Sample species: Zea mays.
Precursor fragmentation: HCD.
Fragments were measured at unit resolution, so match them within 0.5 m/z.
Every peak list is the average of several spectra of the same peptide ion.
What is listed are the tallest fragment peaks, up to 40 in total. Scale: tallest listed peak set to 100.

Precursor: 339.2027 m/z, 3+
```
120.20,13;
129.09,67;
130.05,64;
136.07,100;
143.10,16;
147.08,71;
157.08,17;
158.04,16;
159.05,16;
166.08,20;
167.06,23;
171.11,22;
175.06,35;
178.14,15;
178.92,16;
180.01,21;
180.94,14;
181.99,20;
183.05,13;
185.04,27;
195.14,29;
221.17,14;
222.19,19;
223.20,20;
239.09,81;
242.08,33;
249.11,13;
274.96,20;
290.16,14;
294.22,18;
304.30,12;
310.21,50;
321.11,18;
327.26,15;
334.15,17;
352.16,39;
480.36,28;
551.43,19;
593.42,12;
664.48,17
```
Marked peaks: 147.08 y1 +K, 310.21 y2 +Y, 480.36 y4 +GL, 551.43 y5 +A, 664.48 y6 +I, 352.16 b3 +LTH, 593.42 b6 +IAG, 129.09 y1-H2O, 136.07 Y immonium
Sequence: LTHIAGLYK - high, 99%
Mods: none
Theoretical neutral mass: 1014.5862 Da
Share of listed intensity explained: 37%
Bond coverage: 6 of 8